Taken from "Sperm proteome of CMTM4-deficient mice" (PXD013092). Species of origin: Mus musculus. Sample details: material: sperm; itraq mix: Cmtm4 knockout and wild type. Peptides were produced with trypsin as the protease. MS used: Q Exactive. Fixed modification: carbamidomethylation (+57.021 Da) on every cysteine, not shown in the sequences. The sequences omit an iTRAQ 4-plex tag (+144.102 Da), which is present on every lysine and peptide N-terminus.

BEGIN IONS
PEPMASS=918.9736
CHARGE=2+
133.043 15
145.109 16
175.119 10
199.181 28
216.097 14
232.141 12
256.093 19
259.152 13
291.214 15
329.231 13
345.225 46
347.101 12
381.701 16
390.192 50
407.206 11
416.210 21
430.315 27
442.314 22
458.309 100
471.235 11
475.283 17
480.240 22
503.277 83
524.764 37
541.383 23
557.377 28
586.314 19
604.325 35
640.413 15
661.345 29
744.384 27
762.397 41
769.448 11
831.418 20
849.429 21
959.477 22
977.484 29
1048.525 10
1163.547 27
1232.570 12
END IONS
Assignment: NMITGTSQADCAVLIV - firm
Molecular formula: C74[13C]3H133N20[15N]O26S2; Intensity explained: 50%; Backbone bonds with an ion: 10 of 15; Measured neutral mass: 1835.933 Da; Cleavage: one end was not made by the enzyme; Residues the ladder does not order: C11-V16
Fragment assignments: 503.277 -> b3+ | 390.192 -> b2+ | 762.397 -> b6+ | 604.325 -> b4+ | 661.345 -> b5+ | 977.484 -> b8+ | 744.384 -> b6-H2O+ | 1163.547 -> b10+ | 959.477 -> b8-H2O+ | 849.429 -> b7+ | 831.418 -> b7-H2O+ | 586.314 -> b4-H2O+ | 475.283 -> a3+ | 145.109 -> whole tag | 133.043 -> imm. C(cam) | 216.097 -> int(SQ) | 259.152 -> b1+ | 347.101 -> int(ADC) | 1048.525 -> b9+